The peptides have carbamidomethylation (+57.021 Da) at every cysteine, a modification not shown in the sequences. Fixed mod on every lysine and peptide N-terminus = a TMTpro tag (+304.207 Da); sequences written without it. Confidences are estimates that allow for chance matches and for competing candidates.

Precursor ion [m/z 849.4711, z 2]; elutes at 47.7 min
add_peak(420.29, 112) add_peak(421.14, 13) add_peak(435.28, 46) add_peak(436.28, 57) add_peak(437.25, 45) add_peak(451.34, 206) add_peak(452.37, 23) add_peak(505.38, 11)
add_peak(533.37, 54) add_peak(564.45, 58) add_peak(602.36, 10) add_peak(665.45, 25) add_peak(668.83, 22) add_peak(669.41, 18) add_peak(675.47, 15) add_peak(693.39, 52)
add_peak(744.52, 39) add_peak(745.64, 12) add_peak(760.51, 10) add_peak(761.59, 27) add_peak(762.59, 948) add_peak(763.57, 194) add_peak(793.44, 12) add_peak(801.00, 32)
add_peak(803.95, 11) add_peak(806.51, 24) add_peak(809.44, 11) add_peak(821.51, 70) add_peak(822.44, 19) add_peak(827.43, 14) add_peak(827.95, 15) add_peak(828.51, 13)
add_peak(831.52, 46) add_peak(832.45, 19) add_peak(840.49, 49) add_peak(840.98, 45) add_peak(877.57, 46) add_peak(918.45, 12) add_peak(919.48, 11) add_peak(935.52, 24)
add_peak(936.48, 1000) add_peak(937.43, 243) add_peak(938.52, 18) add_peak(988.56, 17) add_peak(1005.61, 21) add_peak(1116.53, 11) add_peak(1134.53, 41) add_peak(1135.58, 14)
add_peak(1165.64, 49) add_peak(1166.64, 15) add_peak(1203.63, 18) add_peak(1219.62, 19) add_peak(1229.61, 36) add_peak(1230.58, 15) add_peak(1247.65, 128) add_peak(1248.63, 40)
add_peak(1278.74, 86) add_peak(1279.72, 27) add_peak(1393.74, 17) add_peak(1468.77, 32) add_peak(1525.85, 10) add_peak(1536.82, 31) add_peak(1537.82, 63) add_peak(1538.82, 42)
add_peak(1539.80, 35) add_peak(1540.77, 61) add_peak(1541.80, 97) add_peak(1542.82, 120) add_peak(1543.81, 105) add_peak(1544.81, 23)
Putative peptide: DLCQDPTIK, 99%
Mods: only the fixed ones
Elemental formula: C61[13C]14H126N14[15N]4O23S
Intensity explained: 73%
Backbone bonds with an ion: 7 of 8
Species: Homo sapiens
Order not shown by the fragments: P6-T7
Assignments: 420.29 b1; 421.14 b1 isotope; 451.34 y1; 452.37 y1 isotope; 533.37 b2; 564.45 y2; 693.39 b3; 744.52 y4-H2O; 745.64 y4-H2O isotope; 762.59 y4; 763.57 y4 isotope; 821.51 b4; 822.44 b4 isotope; 840.49 precursor-H2O++; 877.57 y5; 936.48 b5; 937.43 b5 isotope; 1005.61 y6; 1134.53 b7; 1135.58 b7 isotope; 1165.64 y7; 1166.64 y7 isotope; 1229.61 b8-H2O; 1247.65 b8; 1248.63 b8 isotope; 1278.74 y8; 1279.72 y8 isotope

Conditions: The sample derives from Homo sapiens. Experimental condition: strain: Ramos; material: cells; extract: streptavidin enrichment of probe-labelled proteins (protein-directed ABPP); method: TMT multiplex, MS3, Orbitrap; multiplexed conditions: DMSO or competitors FWG-1A, FWG-1B, FWG-2A, FWG-2B (50 µM, 3 h) followed by alkyne probes FWG-3A, FWG-3B, FWG-4A, FWG-4B (10 µM, 1 h); fraction: 06. Protein cleavage by trypsin. Acquired with CID fragmentation. Fragment m/z values are accurate only to about 0.5.